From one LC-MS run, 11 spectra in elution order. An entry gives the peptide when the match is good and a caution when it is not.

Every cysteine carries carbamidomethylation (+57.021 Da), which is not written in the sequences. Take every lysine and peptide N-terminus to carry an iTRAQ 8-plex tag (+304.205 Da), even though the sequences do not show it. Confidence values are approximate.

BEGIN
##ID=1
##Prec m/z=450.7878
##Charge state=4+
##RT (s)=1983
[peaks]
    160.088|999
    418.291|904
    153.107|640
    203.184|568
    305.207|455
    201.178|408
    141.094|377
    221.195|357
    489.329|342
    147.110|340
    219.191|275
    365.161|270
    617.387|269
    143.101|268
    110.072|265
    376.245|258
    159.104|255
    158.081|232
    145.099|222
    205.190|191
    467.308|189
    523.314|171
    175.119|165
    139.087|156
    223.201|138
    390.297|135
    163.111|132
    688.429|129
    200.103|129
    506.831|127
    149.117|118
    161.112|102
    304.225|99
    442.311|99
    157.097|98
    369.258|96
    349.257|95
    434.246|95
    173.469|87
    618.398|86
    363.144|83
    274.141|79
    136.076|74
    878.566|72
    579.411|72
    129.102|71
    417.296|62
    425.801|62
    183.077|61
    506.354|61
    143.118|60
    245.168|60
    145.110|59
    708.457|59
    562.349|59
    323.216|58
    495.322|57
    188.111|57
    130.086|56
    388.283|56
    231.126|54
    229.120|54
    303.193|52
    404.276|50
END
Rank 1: IAQAVEKK via the M+1 peak - 0.90
Elemental formula: C60[13C]21H143N20[15N]3O21; Order not shown by the fragments: none
Peak annotations: 418.291 (b1), 489.329 (b2), 617.387 (b3), 390.297 (a1), 688.429 (b4), 506.831 (y3^2), 442.311 (y2^2)

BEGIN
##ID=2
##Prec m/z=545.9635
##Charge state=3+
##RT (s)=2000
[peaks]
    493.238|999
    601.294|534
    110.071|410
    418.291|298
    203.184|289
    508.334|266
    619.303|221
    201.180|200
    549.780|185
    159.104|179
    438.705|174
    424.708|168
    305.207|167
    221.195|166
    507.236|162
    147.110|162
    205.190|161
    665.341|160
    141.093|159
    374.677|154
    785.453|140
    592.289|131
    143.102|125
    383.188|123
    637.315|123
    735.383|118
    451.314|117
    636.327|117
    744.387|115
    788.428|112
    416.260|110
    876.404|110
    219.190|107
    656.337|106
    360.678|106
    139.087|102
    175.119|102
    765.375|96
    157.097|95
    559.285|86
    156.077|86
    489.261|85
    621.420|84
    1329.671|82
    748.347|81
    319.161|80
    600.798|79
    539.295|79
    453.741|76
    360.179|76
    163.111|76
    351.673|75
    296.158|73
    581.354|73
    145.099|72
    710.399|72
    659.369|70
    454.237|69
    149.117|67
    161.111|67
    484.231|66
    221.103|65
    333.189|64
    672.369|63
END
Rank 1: LYPCQCGK via the M+2 peak - 0.30 / anything else - 0.70
Peak annotations: 418.291 (b1), 508.334 (y2), 451.314 (y1), 539.295 (p-H2O^3), 581.354 (b2)

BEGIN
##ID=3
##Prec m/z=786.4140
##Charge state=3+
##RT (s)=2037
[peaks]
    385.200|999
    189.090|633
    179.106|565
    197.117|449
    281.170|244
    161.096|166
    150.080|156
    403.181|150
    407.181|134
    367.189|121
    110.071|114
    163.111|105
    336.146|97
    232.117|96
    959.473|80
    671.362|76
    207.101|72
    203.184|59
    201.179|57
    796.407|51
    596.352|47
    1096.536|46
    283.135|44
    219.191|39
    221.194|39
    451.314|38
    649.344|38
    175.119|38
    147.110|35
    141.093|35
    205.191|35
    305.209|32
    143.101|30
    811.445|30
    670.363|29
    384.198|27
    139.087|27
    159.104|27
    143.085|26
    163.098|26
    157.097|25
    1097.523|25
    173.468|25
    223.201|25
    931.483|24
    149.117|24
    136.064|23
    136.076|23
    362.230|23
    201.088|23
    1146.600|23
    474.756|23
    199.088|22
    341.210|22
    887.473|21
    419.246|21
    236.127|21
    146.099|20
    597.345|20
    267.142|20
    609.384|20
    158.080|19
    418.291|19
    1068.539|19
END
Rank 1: NTEFYHIPTHSDASK via the M+2 peak - 0.85 / anything else - 0.15
Elemental formula: C91[13C]14H159N27[15N]2O32; Order not shown by the fragments: N1-E3, P8-T9, S11-D12, A13-S14
Peak annotations: 110.071 (H immonium), 959.473 (b5), 796.407 (b4), 1096.536 (b6), 451.314 (y1), 649.344 (b3), 305.209 (whole tag), 811.445 (y5), 931.483 (y6-NH3), 136.076 (Y immonium), 1146.600 (y8), 474.756 (y6^2), 609.384 (y3), 1068.539 (a6)

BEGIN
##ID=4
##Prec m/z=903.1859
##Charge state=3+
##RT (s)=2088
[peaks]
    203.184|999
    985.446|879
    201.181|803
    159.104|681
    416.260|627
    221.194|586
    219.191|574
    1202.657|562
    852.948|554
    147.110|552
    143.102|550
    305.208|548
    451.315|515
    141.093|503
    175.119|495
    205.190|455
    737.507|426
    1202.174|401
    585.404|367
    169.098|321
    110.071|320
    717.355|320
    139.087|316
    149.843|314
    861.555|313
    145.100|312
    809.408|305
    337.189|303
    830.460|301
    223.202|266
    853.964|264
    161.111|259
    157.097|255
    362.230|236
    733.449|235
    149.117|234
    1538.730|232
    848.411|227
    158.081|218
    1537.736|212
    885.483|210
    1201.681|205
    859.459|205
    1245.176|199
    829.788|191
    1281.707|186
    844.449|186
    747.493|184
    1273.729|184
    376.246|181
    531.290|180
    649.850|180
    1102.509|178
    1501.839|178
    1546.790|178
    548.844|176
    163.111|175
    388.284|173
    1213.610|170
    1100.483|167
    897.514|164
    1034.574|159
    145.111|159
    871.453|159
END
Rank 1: KKPLNIDHMGEDQLR via the M+1 peak - 0.99
Elemental formula: C97[13C]21H200N33[15N]3O33S; Order not shown by the fragments: P3-N5, H8-M9, G10-E11, Q13-L14
Peak annotations: 985.446 (y8), 416.260 (y3), 175.119 (y1), 737.507 (b1), 1202.174 (b13-NH3^2 13C), 585.404 (b2^2), 110.071 (H immonium), 717.355 (y6), 861.555 (b7^2), 1538.730 (y13 13C), 1537.736 (y13), 1201.681 (b13-NH3^2), 747.493 (b5^2), 531.290 (y4), 1100.483 (y9)

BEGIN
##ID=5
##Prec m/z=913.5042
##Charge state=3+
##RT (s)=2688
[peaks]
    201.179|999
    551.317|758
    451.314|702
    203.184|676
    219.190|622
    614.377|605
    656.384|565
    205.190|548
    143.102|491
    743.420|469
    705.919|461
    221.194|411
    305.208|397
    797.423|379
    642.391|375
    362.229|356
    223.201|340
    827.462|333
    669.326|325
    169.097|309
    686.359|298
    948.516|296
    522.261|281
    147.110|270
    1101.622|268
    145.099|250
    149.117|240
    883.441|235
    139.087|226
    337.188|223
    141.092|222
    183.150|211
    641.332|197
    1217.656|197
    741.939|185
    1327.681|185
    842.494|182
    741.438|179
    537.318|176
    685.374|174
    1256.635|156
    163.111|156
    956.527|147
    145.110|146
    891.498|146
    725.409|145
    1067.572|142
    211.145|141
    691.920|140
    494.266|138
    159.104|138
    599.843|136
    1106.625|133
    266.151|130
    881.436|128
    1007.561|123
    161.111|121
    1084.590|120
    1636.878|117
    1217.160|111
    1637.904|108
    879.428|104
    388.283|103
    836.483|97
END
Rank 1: GCFKPIVAGDQNVEYK via the M+1 peak - 0.99
Elemental formula: C102[13C]21H197N30[15N]3O34S; Order not shown by the fragments: G9-D10
Peak annotations: 551.317 (b4^2), 451.314 (y1), 614.377 (y2), 656.384 (b6^2), 743.420 (y3), 705.919 (b7^2), 362.229 (b1), 827.462 (b10^2), 669.326 (b3), 948.516 (b12^2), 522.261 (b2), 1101.622 (b4), 183.150 (int PI-CO), 641.332 (a3), 741.939 (b8^2 13C), 1327.681 (y9), 842.494 (y4), 741.438 (b8^2), 1256.635 (y8), 956.527 (y5), 891.498 (b11^2), 725.409 (y3-H2O), 1067.572 (y6-NH3), 211.145 (int PI), 494.266 (a2), 599.843 (b5^2), 1084.590 (y6), 1636.878 (y12)

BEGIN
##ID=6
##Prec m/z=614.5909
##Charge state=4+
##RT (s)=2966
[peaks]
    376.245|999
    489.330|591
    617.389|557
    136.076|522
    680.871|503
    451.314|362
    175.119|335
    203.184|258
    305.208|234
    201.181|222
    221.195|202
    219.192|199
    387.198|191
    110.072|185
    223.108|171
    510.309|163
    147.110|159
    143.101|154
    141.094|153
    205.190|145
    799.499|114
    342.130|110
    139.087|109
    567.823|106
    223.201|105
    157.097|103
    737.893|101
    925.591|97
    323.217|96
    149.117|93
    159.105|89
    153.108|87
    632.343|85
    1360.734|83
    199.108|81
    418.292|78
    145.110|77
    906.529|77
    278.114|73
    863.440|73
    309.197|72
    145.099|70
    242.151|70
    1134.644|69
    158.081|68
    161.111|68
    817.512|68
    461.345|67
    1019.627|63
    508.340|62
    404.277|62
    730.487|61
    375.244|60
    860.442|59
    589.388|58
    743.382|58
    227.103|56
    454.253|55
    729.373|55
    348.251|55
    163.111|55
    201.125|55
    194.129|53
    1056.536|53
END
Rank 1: AIQISYNPEDLSKPDR via the M+1 peak - 0.98
Elemental formula: C94[13C]14H176N28[15N]2O34; Order not shown by the fragments: S12-K13, P14-D15
Peak annotations: 376.245 (b1), 489.330 (b2), 617.389 (b3), 136.076 (Y immonium), 680.871 (y9^2), 175.119 (y1), 387.198 (y3), 510.309 (y6^2), 799.499 (b5-H2O), 342.130 (int PED), 567.823 (y7^2), 737.893 (y10^2), 632.343 (y8^2), 1360.734 (y9), 199.108 (int PE-CO), 906.529 (y5), 278.114 (int YN), 242.151 (int IQ), 1134.644 (y7), 817.512 (b5), 461.345 (a2), 1019.627 (y6), 730.487 (b4), 589.388 (a3), 227.103 (int PE), 454.253 (y9^3), 729.373 (y10-NH3^2), 348.251 (a1), 201.125 (int IS)

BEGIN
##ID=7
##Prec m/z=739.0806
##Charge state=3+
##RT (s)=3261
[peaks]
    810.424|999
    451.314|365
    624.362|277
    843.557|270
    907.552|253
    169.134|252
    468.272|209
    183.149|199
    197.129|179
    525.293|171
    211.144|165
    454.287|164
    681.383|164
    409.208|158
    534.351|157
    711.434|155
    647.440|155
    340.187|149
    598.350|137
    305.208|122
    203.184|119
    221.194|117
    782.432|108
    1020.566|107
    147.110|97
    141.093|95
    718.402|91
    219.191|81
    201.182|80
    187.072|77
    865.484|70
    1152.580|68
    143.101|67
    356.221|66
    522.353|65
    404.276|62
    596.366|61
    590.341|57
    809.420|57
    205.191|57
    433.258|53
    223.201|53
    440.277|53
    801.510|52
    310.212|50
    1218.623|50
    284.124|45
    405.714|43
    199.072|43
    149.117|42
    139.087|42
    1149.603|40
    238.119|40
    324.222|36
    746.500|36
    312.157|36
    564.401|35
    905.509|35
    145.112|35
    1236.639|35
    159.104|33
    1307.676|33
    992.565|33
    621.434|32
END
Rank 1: YGVGEPLESAPVLM(ox)K via the M+1 peak - 0.99
Elemental formula: C86[13C]14H164N22[15N]2O29S; Order not shown by the fragments: P6-L7, P11-V12
Peak annotations: 810.424 (b5), 451.314 (y1), 624.362 (b3), 843.557 (y5-CH4SO), 907.552 (y5), 169.134 (int PV-CO), 468.272 (b1), 183.149 (int PL-CO), 197.129 (int PV), 525.293 (b2), 211.144 (int PL), 681.383 (b4), 534.351 (y2-CH4SO), 711.434 (y3), 647.440 (y3-CH4SO), 340.187 (int EPL), 598.350 (y2), 782.432 (a5), 1020.566 (b7), 187.072 (int GE), 356.221 (y3^2), 596.366 (a3), 440.277 (a1), 310.212 (int PVL), 1218.623 (b9-H2O), 284.124 (int GEP), 1149.603 (b8), 324.222 (y3-CH4SO^2), 746.500 (y4-CH4SO), 1236.639 (b9), 1307.676 (b10), 992.565 (a7)

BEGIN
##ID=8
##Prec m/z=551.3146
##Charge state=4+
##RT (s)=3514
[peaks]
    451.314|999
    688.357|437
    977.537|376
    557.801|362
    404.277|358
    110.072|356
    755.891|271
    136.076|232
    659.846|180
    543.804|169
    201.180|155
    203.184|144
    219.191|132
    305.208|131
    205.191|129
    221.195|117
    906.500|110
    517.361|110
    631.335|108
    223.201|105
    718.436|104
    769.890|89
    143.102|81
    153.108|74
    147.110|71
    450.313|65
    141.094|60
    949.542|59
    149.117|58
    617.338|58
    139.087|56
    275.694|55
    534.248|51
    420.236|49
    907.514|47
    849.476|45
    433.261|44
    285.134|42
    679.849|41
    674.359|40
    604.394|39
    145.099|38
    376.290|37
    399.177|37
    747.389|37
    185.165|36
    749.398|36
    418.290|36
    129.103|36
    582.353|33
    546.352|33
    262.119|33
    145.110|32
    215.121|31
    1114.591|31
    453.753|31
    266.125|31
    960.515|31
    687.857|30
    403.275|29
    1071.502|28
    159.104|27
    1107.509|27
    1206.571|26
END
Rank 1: VLSNMGAHFGGYLVK via the M+1 peak - 0.99
Elemental formula: C87[13C]14H161N25[15N]2O25S; Order not shown by the fragments: none
Peak annotations: 451.314 (y1), 688.357 (b11^2), 977.537 (b7), 557.801 (b8^2), 404.277 (b1), 110.072 (H immonium), 136.076 (Y immonium), 659.846 (b10^2), 906.500 (b6), 517.361 (b2), 631.335 (b9^2), 718.436 (b4), 769.890 (b12^2), 949.542 (a7), 275.694 (y2^2), 849.476 (b5), 285.134 (int HF), 679.849 (b11-NH3^2), 604.394 (b3), 376.290 (a1), 399.177 (int HFGG), 262.119 (int FGG), 1114.591 (b8), 266.125 (int GAH), 960.515 (b7-NH3)

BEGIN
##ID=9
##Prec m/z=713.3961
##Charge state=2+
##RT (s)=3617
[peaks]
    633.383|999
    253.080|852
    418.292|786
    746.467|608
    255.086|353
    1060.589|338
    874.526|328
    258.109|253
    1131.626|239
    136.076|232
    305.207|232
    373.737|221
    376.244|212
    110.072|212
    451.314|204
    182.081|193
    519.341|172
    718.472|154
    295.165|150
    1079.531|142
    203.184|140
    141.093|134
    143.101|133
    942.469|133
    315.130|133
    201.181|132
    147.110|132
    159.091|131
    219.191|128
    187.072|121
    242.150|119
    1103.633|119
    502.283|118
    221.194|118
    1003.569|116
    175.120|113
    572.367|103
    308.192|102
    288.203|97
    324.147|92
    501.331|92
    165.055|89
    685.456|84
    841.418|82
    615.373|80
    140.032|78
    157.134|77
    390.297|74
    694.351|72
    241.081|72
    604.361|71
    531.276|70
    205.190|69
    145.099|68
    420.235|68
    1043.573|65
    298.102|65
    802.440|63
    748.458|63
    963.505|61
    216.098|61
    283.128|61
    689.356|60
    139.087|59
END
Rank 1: ITNLQEGAIY - 0.99
Elemental formula: C57[13C]7H104N15[15N]O20; Peptide ends: one end was not made by the enzyme; Order not shown by the fragments: none
Peak annotations: 633.383 (b3), 418.292 (b1), 746.467 (b4), 1060.589 (b7), 874.526 (b5), 258.109 (int QE), 1131.626 (b8), 136.076 (Y immonium), 182.081 (y1), 519.341 (b2), 718.472 (a4), 295.165 (y2), 315.130 (int QEG), 187.072 (int EG), 242.150 (int LQ), 1103.633 (a8), 1003.569 (b6), 501.331 (b2-H2O), 615.373 (b3-H2O), 390.297 (a1), 1043.573 (b7-NH3), 216.098 (int TN)

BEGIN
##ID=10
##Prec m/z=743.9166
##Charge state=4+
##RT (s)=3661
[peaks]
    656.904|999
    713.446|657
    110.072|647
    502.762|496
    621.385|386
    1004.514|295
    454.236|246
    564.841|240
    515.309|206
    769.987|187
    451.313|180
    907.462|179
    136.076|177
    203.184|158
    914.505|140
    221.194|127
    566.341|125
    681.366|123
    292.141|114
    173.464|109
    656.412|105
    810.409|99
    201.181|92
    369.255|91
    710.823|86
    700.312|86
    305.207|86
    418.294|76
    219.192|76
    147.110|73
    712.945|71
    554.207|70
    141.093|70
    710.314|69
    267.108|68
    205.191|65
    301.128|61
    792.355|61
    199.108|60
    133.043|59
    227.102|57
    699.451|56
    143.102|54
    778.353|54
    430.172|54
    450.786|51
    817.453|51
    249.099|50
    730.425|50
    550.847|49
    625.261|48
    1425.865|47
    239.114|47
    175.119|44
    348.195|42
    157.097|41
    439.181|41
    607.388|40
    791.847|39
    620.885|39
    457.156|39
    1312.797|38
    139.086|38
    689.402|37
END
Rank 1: KYEVLALLYHEPPEDDK via the M+1 peak - 0.99
Elemental formula: C116[13C]21H215N30[15N]3O39; Order not shown by the fragments: Y9-E11
Peak annotations: 656.904 (b6^2), 713.446 (b7^2), 110.072 (H immonium), 502.762 (y6^2), 621.385 (b5^2), 1004.514 (y6), 454.236 (y5^2), 564.841 (b4^2), 515.309 (b3^2), 769.987 (b8^2), 451.313 (y1), 907.462 (y5), 136.076 (Y immonium), 566.341 (y2), 681.366 (y3), 810.409 (y4), 369.255 (b1^2), 554.207 (int PPEDD), 267.108 (int HE), 301.128 (int YH), 199.108 (int EP-CO), 227.102 (int EP), 430.172 (int YHE), 450.786 (b2^2), 239.114 (int HE-CO), 439.181 (int PPED), 457.156 (int PEDD), 1312.797 (b6)

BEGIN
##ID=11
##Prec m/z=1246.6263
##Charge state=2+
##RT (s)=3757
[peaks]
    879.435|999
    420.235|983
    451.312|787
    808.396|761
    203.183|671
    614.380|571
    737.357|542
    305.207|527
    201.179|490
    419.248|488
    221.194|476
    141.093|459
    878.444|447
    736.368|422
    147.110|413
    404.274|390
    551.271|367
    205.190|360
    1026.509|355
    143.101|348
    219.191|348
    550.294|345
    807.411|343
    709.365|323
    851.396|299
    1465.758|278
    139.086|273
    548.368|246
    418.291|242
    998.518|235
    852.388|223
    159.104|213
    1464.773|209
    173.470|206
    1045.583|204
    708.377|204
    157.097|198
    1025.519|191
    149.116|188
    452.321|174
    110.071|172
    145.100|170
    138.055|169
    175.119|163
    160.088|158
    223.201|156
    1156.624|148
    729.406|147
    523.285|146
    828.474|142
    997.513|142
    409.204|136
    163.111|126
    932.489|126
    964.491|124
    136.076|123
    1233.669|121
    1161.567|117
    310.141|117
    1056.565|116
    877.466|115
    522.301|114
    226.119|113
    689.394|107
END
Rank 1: N(deam)MWAAFPPDVGGNVDYK via the M+2 peak - 0.85 / anything else - 0.15
Elemental formula: C100[13C]14H168N26[15N]2O32S; Order not shown by the fragments: P7-V10, G11-N13
Peak annotations: 879.435 (b5), 420.235 (b1), 451.312 (y1), 808.396 (b4), 614.380 (y2), 737.357 (b3), 551.271 (b2), 1026.509 (b6), 709.365 (a3), 1464.773 (y11), 729.406 (y3), 523.285 (a2), 828.474 (y4), 409.204 (int PPDV), 136.076 (Y immonium), 310.141 (int PPD), 1056.565 (y7), 877.466 (y14^2)

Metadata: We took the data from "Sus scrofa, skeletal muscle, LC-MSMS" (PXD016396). The sample was taken from Sus scrofa domesticus. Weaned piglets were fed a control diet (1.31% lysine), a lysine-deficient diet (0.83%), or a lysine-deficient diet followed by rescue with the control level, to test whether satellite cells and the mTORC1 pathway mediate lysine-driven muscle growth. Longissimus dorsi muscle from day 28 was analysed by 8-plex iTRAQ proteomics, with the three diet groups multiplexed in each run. Sample conditions: run type: fraction series; strain: Duroc x Landrace x Large White crossbred; material: longissimus dorsi skeletal muscle; multiplexed diets: control (1.31% lysine), lysine deficiency (0.83% lysine), lysine rescue, pooled reference; fraction: 14. Proteins were digested with trypsin. The peptide ions were fragmented by HCD; the mass spectrometer was Orbitrap Fusion.